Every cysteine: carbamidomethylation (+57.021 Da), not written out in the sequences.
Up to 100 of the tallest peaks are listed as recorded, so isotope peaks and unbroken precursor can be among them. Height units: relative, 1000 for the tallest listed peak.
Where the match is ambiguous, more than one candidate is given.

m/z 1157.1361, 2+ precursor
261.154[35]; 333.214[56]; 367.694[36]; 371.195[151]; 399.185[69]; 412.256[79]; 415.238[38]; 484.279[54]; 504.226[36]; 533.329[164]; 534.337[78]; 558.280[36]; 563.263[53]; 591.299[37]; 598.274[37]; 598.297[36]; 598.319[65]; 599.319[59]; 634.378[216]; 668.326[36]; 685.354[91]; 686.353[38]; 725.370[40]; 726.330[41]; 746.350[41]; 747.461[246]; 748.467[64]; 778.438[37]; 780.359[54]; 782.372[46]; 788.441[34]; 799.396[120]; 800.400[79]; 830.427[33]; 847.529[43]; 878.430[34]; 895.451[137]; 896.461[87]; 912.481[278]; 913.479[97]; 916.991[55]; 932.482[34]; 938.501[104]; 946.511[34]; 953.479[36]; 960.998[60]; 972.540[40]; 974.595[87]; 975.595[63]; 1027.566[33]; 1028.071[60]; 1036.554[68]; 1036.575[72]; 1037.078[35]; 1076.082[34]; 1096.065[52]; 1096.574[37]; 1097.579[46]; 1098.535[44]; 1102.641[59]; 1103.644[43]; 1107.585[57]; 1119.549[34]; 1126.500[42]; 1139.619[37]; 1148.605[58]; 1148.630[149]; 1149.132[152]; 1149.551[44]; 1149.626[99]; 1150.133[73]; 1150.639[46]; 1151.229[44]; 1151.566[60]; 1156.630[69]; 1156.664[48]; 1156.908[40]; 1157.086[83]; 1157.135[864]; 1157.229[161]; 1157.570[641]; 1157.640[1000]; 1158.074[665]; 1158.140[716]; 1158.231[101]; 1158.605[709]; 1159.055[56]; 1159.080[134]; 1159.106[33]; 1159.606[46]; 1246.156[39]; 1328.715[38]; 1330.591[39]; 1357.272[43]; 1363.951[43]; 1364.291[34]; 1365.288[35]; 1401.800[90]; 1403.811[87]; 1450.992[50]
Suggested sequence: IEQLNSNIGELQQVLTSLSVK
Match confidence: 99%
Modifications: none
Chemical formula: C100H173N27O35
Share of listed intensity explained: 52%
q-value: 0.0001
Neutral mass: 2312.258 Da
Fragment assignments: {"1157.640": "parent++ 13C", "1157.135": "parent++", "1158.140": "parent++ 13C2", "912.481": "b8", "747.461": "y7", "634.378": "y6", "533.329": "y5", "1149.132": "parent-NH3++ 13C", "371.195": "b3", "1148.630": "parent-NH3++", "895.451": "b8-NH3", "799.396": "b7", "1149.626": "parent-NH3++ 13C2", "913.479": "b8 13C", "685.354": "b6", "1401.800": "y13", "974.595": "y9", "896.461": "b8-NH3 13C", "800.400": "b7 13C", "534.337": "y5 13C", "1150.133": "parent-NH3++ 13C3", "598.319": "b5", "748.467": "y7 13C", "975.595": "y9 13C", "1028.071": "y19-NH3++ 13C", "1102.641": "y10", "333.214": "y3", "484.279": "b4", "782.372": "b7-NH3", "1098.535": "b10", "1103.644": "y10 13C", "686.353": "b6 13C", "668.326": "b6-NH3", "1027.566": "y19-NH3++"}

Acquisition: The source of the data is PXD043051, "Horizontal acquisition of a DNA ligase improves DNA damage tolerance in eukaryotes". This one is from Adineta vaga. Recorded for this sample: material: whole animal soluble protein extract. Digested with trypsin. The instrument in this experiment was timsTOF Pro.